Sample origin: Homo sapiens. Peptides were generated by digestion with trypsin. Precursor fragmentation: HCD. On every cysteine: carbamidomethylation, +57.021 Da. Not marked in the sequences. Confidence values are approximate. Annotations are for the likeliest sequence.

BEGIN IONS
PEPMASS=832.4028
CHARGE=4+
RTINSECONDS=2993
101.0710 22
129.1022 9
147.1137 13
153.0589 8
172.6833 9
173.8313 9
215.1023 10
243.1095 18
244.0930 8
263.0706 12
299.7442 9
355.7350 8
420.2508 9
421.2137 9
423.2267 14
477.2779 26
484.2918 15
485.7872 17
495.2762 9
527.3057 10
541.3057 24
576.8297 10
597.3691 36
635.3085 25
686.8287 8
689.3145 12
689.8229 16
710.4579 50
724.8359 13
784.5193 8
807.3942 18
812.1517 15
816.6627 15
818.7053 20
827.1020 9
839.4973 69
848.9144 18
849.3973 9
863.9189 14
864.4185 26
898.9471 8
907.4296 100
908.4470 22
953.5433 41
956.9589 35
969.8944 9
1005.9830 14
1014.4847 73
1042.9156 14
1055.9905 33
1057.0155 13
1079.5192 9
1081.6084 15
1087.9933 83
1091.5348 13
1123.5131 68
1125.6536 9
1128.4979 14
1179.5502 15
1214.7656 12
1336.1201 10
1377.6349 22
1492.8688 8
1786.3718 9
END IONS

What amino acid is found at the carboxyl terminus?
That is lysine (K).

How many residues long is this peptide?
28 residues.

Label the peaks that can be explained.
147.1137 (y1), 423.2267 (y3), 635.3085 (y5), 863.9189 (y14(2+)), 907.4296 (y15(2+)), 956.9589 (y16(2+)), 1014.4847 (y17(2+)), 1087.9933 (y18(2+)), 1123.5131 (y19(2+)), 484.2918 (b4), 597.3691 (b5), 710.4579 (b6), 355.7350 (b6(2+)), 839.4973 (b7), 420.2508 (b7(2+)), 953.5433 (b8), 477.2779 (b8(2+)), 1081.6084 (b9), 541.3057 (b9(2+)), 576.8297 (b10(2+)), 129.1022 (y1-H2O), 1005.9830 (y17-NH3(2+)), 848.9144 (b15-H2O(2+)), 849.3973 (b15-NH3(2+)), 215.1023 (internal VD), 243.1095 (internal NQ), 244.0930 (internal EN), 263.0706 (internal M(+15.99)D), 101.0710 (imm Q), 864.4185 (y14(2+) iso1)

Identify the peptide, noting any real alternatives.
IRVDILENQAM(+15.99)DVSNQLARVCYSPDFEK - fairly high

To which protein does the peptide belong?
Glutathione S-transferase Mu 4 (GSTM4, Q03013), residues 95 to 122.